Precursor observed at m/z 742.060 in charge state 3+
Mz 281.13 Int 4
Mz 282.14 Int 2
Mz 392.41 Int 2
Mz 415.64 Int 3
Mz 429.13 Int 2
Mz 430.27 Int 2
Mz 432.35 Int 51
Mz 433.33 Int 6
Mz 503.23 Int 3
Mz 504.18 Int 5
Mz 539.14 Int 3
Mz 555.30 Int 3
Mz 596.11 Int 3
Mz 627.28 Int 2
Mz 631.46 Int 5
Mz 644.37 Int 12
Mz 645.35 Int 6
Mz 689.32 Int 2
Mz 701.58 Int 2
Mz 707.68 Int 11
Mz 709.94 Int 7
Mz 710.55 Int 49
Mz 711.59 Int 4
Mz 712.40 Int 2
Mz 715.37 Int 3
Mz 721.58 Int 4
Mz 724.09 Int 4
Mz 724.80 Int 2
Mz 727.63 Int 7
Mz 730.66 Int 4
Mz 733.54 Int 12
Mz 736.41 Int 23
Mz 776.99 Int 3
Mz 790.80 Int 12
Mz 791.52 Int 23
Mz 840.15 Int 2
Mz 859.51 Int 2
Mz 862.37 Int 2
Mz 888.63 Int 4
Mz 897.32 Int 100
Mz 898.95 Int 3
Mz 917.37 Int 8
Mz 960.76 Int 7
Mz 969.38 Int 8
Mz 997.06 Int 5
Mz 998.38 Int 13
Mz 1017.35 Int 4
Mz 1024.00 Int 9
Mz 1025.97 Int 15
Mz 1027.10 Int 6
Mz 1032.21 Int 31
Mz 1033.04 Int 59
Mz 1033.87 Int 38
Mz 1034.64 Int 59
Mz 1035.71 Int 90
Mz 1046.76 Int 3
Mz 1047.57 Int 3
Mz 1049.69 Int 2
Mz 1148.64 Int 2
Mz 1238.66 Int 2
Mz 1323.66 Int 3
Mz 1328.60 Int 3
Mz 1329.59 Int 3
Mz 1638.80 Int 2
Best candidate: (+304.21)-SYC(+57.02)FTANK(+304.21)PDGSIR (very strong, 99%)
Mods: a TMTpro tag on the N-terminus, carbamidomethylation on C3 and a TMTpro tag on K8; Chemical formula: C85[13C]14H156N22[15N]4O29S; Monoisotopic mass: 2223.1603 Da; Protein match: Dolichyl pyrophosphate Glc1Man9GlcNAc2 alpha-1,3-glucosyltransferase (ALG8, Q9BVK2); Protein positions: 216-229; Observed mass: 2223.158 Da
Annotation:
Mz 281.13 Int 4 [?]
Mz 282.14 Int 2 [?]
Mz 392.41 Int 2 [b1]
Mz 415.64 Int 3 [?]
Mz 429.13 Int 2 [?]
Mz 430.27 Int 2 [?]
Mz 432.35 Int 51 [y4]
Mz 433.33 Int 6 [y4 13C]
Mz 503.23 Int 3 [?]
Mz 504.18 Int 5 [?]
Mz 539.14 Int 3 [y7 2+]
Mz 555.30 Int 3 [b2]
Mz 596.11 Int 3 [y8 2+]
Mz 627.28 Int 2 [y6-NH3]
Mz 631.46 Int 5 [y9 2+]
Mz 644.37 Int 12 [y6]
Mz 645.35 Int 6 [y6 13C]
Mz 689.32 Int 2 [?]
Mz 701.58 Int 2 [?]
Mz 707.68 Int 11 [?]
Mz 709.94 Int 7 [?]
Mz 710.55 Int 49 [?]
Mz 711.59 Int 4 [?]
Mz 712.40 Int 2 [?]
Mz 715.37 Int 3 [b3]
Mz 721.58 Int 4 [?]
Mz 724.09 Int 4 [?]
Mz 724.80 Int 2 [?]
Mz 727.63 Int 7 [?]
Mz 730.66 Int 4 [?]
Mz 733.54 Int 12 [?]
Mz 736.41 Int 23 [prec-H2O 3+]
Mz 776.99 Int 3 [?]
Mz 790.80 Int 12 [b8 2+]
Mz 791.52 Int 23 [?]
Mz 840.15 Int 2 [?]
Mz 859.51 Int 2 [?]
Mz 862.37 Int 2 [b4]
Mz 888.63 Int 4 [?]
Mz 897.32 Int 100 [b10 2+]
Mz 898.95 Int 3 [?]
Mz 917.37 Int 8 [y13 2+]
Mz 960.76 Int 7 [?]
Mz 969.38 Int 8 [b12 2+]
Mz 997.06 Int 5 [?]
Mz 998.38 Int 13 [?]
Mz 1017.35 Int 4 [?]
Mz 1024.00 Int 9 [?]
Mz 1025.97 Int 15 [b13 2+]
Mz 1027.10 Int 6 [?]
Mz 1032.21 Int 31 [?]
Mz 1033.04 Int 59 [?]
Mz 1033.87 Int 38 [?]
Mz 1034.64 Int 59 [b6]
Mz 1035.71 Int 90 [?]
Mz 1046.76 Int 3 [?]
Mz 1047.57 Int 3 [?]
Mz 1049.69 Int 2 [?]
Mz 1148.64 Int 2 [b7]
Mz 1238.66 Int 2 [?]
Mz 1323.66 Int 3 [?]
Mz 1328.60 Int 3 [?]
Mz 1329.59 Int 3 [?]
Mz 1638.80 Int 2 [?]

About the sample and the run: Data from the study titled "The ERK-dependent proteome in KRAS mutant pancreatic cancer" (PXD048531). The origin of the sample is Homo sapiens. Experimental condition: material: cultured cells; health: pancreatic ductal adenocarcinoma (KRAS mutant); extract: total peptides (global proteome); multiplexed conditions: SCH772984 1 uM vs vehicle (DMSO), 1 h and 24 h; fraction: 15. Protease for the digest: trypsin. The instrument was Orbitrap Fusion Lumos, and the fragmentation method was CID. Expect fragment mass errors of up to 0.5 m/z.